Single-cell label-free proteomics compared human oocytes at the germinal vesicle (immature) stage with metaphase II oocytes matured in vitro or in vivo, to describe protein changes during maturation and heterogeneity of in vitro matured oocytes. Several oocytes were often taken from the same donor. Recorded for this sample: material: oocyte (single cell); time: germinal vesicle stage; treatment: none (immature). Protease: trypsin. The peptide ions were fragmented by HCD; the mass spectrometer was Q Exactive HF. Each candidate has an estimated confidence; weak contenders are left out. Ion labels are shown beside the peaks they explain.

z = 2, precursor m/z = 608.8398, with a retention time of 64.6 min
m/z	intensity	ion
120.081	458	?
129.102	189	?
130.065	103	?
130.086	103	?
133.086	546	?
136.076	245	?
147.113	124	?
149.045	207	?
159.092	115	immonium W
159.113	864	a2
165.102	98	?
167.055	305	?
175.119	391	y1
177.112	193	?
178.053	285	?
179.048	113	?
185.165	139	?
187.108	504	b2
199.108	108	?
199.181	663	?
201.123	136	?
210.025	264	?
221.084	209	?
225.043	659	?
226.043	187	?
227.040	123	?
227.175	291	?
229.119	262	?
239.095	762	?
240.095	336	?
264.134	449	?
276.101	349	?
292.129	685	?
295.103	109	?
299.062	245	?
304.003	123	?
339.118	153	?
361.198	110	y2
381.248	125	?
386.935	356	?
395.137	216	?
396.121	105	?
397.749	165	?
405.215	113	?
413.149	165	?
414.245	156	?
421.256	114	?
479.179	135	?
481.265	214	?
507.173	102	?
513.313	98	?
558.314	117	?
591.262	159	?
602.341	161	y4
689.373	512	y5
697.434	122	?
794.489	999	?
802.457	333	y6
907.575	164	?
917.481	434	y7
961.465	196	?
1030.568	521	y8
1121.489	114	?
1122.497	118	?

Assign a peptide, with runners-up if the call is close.
SVLDLSLQWR - 99%

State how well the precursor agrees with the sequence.
Theoretical m/z 608.8379; mass error +3.2 ppm.